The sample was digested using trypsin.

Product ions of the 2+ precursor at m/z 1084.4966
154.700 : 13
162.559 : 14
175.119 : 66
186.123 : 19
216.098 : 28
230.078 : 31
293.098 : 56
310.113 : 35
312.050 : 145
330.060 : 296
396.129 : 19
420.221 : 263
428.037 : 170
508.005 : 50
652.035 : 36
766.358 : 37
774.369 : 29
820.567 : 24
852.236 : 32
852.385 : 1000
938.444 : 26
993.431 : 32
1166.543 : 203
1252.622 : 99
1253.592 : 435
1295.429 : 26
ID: DNASNTQALSGGSIPGYDSTGR, fairly confident, 90%
Mods: none; Molecular formula: C87H138N28O37; Theoretical neutral mass: 2166.9778 Da; Precursor mass error: +0.4 ppm; Matched intensity: 51%; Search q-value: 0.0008; Stretches of unproven order: D1-N2, A3-S10, G11-I14, P15-D18, S19-G21
Fragment ions: 175.12 = y(1), 216.10 = int NT, 230.08 = b(2), 420.22 = y(4), 774.37 = y(16)-H2O++, 852.39 = y(8), 1166.54 = y(12)